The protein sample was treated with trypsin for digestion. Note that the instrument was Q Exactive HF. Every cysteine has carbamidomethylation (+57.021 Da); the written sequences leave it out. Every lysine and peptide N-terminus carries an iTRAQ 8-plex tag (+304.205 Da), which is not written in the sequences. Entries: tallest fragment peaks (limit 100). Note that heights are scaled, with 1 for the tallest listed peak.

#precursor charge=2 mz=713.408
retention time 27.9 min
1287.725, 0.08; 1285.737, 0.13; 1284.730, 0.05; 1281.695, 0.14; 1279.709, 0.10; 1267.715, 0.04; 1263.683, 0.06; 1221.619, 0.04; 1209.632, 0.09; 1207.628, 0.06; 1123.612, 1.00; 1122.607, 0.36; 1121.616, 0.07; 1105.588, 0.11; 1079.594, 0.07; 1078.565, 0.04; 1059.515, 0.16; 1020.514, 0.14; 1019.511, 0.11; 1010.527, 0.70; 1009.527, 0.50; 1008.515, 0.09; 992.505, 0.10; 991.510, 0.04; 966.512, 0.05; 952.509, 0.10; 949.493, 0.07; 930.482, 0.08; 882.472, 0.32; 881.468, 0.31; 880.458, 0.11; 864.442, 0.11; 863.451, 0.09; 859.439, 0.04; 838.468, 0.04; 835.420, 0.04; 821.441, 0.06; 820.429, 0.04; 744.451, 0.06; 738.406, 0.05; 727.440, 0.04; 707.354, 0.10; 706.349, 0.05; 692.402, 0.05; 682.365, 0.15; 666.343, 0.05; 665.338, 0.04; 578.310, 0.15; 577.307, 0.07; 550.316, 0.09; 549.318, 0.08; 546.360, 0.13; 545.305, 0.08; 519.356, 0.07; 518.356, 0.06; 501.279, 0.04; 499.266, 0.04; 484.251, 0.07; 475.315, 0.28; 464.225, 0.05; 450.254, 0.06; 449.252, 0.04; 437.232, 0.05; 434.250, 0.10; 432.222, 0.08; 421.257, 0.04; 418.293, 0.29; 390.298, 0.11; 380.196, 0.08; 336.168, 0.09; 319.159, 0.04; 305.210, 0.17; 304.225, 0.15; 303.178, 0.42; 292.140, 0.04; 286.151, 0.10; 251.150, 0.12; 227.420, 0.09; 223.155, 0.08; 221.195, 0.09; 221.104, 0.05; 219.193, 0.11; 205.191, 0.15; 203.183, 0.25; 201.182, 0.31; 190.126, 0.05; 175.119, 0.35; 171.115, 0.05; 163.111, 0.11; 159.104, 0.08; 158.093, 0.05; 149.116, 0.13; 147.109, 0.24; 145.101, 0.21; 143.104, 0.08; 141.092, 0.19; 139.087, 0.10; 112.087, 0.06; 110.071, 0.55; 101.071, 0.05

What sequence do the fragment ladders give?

The neutral mass of the precursor (m/z 713.408, 2+) is 1424.801 Da.

The y series goes from the C-terminus, and its starting value is water plus a proton (19.018):
y1 175.119: +156.101 = R
y2 303.178: +128.059 = Q
y3 432.222: +129.044 = E
y4 545.305: +113.083 = L/I
y5 682.365: +137.060 = H
y7 880.458: +198.093 = a gap that fits P + T (order open)
y(n) 1008.515: +128.057 = a gap that fits Q, or A + G (order open)
Mass difference, last y ion to MH+: 417.29 = L/I with the terminal +304.21

b series | from N-terminus | start H+ (1.007):
b1 418.293: +417.286 = L/I with the terminal +304.21
b2 475.315: +57.022 = G
b3 546.360: +71.045 = A
b5 744.451: +198.091 = a gap that fits P + T (order open)

Reading, N- to C-terminus: LGA{198.091}HLEQR (unresolved stretches are given as masses). Mass does not tell L from I, so L stands for either.

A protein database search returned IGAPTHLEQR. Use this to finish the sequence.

- PT: calculated 198.100, observed 198.091
The whole peptide comes to 1424.804 Da, against 1424.801 measured.

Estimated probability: 99%
Fragment ions:
* 175.119 = y1
* 303.178 = y2
* 432.222 = y3
* 545.305 = y4
* 682.365 = y5
* 880.458 = y7
* 1008.515 = y9
* 418.293 = b1
* 475.315 = b2
* 546.360 = b3
* 744.451 = b5
* 158.093 = y1-NH3
* 286.151 = y2-NH3
* 665.338 = y5-NH3
* 863.451 = y7-NH3
* 991.510 = y9-NH3
* 390.298 = a1
* 518.356 = a3
* 336.168 = internal-PTH
* 380.196 = internal-HLE
* 449.252 = internal-PTHL
* 706.349 = internal-PTHLEQ
* 101.071 = imm. Q
* 110.071 = imm. H
* 112.087 = imm. R-NH3
* 305.210 = cleaved tag